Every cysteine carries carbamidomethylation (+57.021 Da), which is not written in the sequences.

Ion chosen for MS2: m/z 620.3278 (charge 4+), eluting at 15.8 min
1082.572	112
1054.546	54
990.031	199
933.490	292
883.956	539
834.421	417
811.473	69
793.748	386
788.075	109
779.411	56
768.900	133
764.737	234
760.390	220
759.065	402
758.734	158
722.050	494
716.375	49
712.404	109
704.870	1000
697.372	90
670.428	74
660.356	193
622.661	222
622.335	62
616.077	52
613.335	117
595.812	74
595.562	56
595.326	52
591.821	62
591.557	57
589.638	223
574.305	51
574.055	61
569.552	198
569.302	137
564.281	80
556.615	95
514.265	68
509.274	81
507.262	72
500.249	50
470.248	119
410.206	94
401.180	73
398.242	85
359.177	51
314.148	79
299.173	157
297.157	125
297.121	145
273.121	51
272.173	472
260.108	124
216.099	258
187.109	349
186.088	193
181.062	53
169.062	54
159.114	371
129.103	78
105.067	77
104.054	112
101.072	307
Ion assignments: 272.173 -> y2, 564.281 -> y4, 779.411 -> y6, 1054.546 -> y8, 591.821 -> y9^2+, 704.870 -> y11^2+, 470.248 -> y11^3+, 768.900 -> y12^2+, 834.421 -> y13^2+, 556.615 -> y13^3+, 883.956 -> y14^2+, 589.638 -> y14^3+, 933.490 -> y15^2+, 622.661 -> y15^3+, 990.031 -> y16^2+, 660.356 -> y16^3+, 1082.572 -> y18^2+, 722.050 -> y18^3+, 764.737 -> y19^3+, 793.748 -> y20^3+, 595.562 -> y20^4+, 187.109 -> b2, 500.249 -> b5, 613.335 -> b6, 712.404 -> b7, 811.473 -> b8, 760.390 -> y12-NH3^2+, 297.157 -> b3-H2O, 595.326 -> b6-H2O, 159.114 -> a2, 616.077 -> p-NH3^4+, 186.088 -> int. QG, 216.099 -> int. SQ, 260.108 -> int. MQ, 273.121 -> int. SQG, 299.173 -> int. GQL, 314.148 -> int. QGQ, 359.177 -> int. VMQ, 398.242 -> int. GQLV, 401.180 -> int. SQGQ, 507.262 -> int. QSKY, 101.072 -> immonium Q, 104.054 -> immonium M, 595.812 -> y20^4+ 13C
Candidate: VSQGQLVVMQPEKFQSKYEPR
Probability correct: 0.99
Modified residues: none; Molecular formula: C110H176N30O33S; Share of listed intensity explained: 80%; Backbone bonds with an ion: 14 of 20; Source protein: Protein disulfide-isomerase A4 (PDIA4, P13667); Taxon: Homo sapiens; Neutral mass: 2477.282 Da

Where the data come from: Source organism: Homo sapiens. Conditions of this sample: clinical group: histologically normal; time: fetal; material: ovary; extract: basic reversed-phase peptide fractionation; method: basic reversed-phase fractionation, LTQ Orbitrap Velos; fraction: 24. The protease here was trypsin. Fragmentation: HCD.